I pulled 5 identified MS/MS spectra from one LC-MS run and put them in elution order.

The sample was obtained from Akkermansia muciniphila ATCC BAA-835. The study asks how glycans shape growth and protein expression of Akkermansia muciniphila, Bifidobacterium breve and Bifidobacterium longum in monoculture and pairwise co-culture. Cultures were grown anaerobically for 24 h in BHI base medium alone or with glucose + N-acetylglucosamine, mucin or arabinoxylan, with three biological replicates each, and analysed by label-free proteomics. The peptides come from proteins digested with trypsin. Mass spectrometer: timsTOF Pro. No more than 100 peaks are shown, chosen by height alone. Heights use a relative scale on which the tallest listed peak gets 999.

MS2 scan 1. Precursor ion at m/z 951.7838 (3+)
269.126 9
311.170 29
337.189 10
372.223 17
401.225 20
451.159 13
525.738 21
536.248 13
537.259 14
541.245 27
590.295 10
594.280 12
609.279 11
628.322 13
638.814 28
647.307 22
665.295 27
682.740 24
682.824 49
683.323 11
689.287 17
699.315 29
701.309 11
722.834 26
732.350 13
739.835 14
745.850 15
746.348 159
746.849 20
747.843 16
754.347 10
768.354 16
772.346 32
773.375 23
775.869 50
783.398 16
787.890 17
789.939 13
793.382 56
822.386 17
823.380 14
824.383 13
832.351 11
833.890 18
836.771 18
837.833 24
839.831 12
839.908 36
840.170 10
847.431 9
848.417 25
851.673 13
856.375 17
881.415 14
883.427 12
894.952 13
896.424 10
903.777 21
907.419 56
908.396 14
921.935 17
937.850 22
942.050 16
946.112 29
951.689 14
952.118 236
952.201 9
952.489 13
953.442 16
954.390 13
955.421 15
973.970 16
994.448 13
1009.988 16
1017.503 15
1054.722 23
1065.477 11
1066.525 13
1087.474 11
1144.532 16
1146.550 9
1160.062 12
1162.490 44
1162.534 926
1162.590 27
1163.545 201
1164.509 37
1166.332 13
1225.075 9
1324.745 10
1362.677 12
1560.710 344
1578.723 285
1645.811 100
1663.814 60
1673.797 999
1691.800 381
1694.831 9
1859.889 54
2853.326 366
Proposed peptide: ALGYMEKPC[Carbamidomethyl]EIAQSIPASSPEDFNAK 0.90; alternatively ALGYMEKPC[Carbamidomethyl]EIAQSIPASTPEDFNGK 0.10
More than one peptide fits the precursor and some of the fragments.
Modifications: carbamidomethylation on C9
Bond coverage: 14 of 25
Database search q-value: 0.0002
Assigned peaks for the leading candidate:
- b9^2, 525.738
- b5, 536.248
- y5, 594.280
- b6, 665.295
- y14^2, 745.850
- b13^2, 746.348
- b13^2 13C, 746.849
- b7, 793.382
- b16^2, 894.952
- y8, 907.419
- b17-17^2, 921.935
- precursor-17^3, 946.112
- b18^2, 973.970
- y9, 994.448
- b19^2, 1017.503
- y10, 1065.477
- y11-18, 1144.532
- b10-17, 1162.490
- y11, 1162.534
- y11 13C, 1163.545
- y22^2, 1225.075
- y13, 1362.677
- b14-18, 1560.710
- b14, 1578.723
- a15, 1663.814
- b15-18, 1673.797
- b15, 1691.800
- b17, 1859.889
- precursor, 2853.326

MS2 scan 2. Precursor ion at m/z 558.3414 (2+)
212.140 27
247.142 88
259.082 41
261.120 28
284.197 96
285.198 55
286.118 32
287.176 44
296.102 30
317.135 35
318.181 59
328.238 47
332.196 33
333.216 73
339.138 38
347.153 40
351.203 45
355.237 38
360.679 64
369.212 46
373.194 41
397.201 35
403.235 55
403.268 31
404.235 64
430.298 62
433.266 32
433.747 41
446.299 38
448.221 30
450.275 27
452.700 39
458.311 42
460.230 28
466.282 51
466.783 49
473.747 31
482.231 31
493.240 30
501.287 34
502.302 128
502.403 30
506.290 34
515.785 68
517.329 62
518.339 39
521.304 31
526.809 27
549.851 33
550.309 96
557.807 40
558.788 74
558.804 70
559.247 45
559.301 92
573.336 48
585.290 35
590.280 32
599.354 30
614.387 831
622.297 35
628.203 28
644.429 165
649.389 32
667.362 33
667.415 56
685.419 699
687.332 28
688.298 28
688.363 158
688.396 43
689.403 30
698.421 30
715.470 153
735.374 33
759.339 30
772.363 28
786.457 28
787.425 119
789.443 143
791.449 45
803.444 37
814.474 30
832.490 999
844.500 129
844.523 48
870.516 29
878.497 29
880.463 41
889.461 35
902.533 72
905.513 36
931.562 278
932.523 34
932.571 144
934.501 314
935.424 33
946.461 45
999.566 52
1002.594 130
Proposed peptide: LAVFAPAISVK 0.99
Modifications: none
Bond coverage: 9 of 10
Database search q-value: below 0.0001
Assigned peaks:
- int VF, 247.142
- b3, 284.197
- int AVF, 318.181
- y3, 333.216
- int PAIS, 369.212
- y4, 446.299
- y9^2, 466.282
- y9^2 13C, 466.783
- b5, 502.302
- y5, 517.329
- b6, 599.354
- y6, 614.387
- y7-18, 667.415
- y7, 685.419
- y8-18, 814.474
- y8, 832.490
- b9, 870.516
- y9, 931.562
- y9 13C, 932.571
- y10, 1002.594

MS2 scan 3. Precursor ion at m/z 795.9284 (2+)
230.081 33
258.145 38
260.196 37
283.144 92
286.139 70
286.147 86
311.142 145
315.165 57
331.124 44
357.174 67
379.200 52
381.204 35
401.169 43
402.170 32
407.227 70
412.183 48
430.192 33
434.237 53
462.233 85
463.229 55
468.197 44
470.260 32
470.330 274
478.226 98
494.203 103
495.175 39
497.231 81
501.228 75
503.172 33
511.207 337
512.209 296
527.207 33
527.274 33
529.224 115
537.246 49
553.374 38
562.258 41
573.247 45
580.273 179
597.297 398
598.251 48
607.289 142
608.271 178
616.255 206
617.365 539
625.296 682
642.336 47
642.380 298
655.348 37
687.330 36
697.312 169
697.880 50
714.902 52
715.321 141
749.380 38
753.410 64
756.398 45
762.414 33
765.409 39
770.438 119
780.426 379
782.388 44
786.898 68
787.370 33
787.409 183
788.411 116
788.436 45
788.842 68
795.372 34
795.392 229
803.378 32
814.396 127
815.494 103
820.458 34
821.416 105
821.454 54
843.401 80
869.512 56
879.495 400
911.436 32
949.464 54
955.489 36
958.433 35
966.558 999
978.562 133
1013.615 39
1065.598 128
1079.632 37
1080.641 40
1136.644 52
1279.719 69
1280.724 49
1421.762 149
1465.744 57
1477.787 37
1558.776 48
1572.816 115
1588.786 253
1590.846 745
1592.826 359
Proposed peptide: YFSNLPVQGDPLLK 0.99
Modifications: none
Bond coverage: 8 of 13
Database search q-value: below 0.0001
Assigned peaks:
- y2, 260.196
- a2, 283.144
- b2, 311.142
- int SNL, 315.165
- int FSNL, 462.233
- y4, 470.330
- b4-18, 494.203
- int PVQGD, 497.231
- a5, 597.297
- b5-18, 607.289
- b5-17, 608.271
- b5, 625.296
- y6, 642.380
- y7-17, 753.410
- y7, 770.438
- precursor-17^2, 787.409
- b7, 821.416
- y8, 869.512
- y9, 966.558
- y10, 1079.632
- y10 13C, 1080.641
- precursor, 1590.846

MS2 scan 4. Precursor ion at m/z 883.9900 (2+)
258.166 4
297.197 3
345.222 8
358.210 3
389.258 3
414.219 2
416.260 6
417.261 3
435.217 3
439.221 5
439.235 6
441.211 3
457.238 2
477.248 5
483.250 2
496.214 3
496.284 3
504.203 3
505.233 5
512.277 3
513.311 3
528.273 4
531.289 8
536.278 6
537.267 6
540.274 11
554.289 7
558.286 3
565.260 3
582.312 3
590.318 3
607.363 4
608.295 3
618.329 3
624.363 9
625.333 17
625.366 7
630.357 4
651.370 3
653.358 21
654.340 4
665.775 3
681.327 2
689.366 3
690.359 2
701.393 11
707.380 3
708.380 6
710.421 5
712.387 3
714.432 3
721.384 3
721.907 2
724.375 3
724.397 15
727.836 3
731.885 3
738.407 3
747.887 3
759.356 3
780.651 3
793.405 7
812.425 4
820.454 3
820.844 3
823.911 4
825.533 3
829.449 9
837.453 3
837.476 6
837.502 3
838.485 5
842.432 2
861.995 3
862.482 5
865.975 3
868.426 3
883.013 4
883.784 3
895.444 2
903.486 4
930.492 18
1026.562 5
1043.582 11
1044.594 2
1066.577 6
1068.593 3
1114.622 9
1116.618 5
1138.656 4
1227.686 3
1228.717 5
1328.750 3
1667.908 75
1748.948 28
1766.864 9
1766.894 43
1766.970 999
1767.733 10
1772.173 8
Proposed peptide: VPGANTLALTQAVDAAVR 0.90
Modifications: none
Bond coverage: 13 of 17
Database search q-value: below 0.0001
Assigned peaks:
- y3, 345.222
- y4, 416.260
- y4 13C, 417.261
- b5, 439.235
- y9-17^2, 457.238
- y5, 531.289
- b6, 540.274
- a7, 625.366
- y6, 630.357
- b7, 653.358
- y7, 701.393
- b8-17, 707.380
- y14^2, 721.907
- b8, 724.397
- y8-17, 812.425
- b9-17, 820.454
- y8, 829.449
- b9, 837.476
- b9 13C, 838.485
- y9, 930.492
- y10-17, 1026.562
- y10, 1043.582
- y10 13C, 1044.594
- b11, 1066.577
- y11, 1114.622
- y12, 1227.686
- y13, 1328.750
- y17, 1667.908
- precursor, 1766.970

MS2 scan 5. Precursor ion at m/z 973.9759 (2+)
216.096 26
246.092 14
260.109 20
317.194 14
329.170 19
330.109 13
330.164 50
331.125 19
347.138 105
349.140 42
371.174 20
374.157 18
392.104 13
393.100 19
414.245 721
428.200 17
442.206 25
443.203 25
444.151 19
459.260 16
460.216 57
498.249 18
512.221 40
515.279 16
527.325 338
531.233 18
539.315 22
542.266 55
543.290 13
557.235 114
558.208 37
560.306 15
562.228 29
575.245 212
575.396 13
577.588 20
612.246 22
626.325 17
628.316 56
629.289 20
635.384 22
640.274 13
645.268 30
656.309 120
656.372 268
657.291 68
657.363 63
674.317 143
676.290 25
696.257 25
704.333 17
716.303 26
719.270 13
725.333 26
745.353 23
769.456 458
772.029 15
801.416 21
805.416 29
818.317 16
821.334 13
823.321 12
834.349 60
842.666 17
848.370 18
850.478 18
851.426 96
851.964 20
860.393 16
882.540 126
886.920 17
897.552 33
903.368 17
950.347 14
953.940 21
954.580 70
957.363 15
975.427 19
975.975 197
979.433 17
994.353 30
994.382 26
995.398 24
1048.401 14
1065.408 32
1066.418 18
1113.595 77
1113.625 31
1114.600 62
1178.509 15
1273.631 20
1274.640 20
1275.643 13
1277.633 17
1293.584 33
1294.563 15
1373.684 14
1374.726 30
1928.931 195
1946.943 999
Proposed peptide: MNTLDVC[Carbamidomethyl]C[Carbamidomethyl]ALIELPAAR 0.99
Modifications: carbamidomethylation on C7 and carbamidomethylation on C8
Bond coverage: 13 of 16
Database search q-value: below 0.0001
Assigned peaks:
- int NT, 216.096
- b2, 246.092
- y3, 317.194
- b3-17, 330.109
- int TLD, 330.164
- b3, 347.138
- int C[Carbamidomethyl]C[Carbamidomethyl]A, 392.104
- y4, 414.245
- b4-18, 442.206
- b4-17, 443.203
- b4, 460.216
- y5, 527.325
- b5-18, 557.235
- b5, 575.245
- y11-18^2, 628.316
- b6-18, 656.309
- y6, 656.372
- b6-17, 657.291
- b6, 674.317
- y7, 769.456
- b7, 834.349
- y15^2, 851.426
- y8, 882.540
- b8, 994.382
- b9-17, 1048.401
- b9, 1065.408
- b9 13C, 1066.418
- y10, 1113.595
- y10 13C, 1114.600
- b10, 1178.509
- y11, 1273.631
- y11 13C, 1274.640
- y11 13C2, 1275.643
- precursor, 1946.943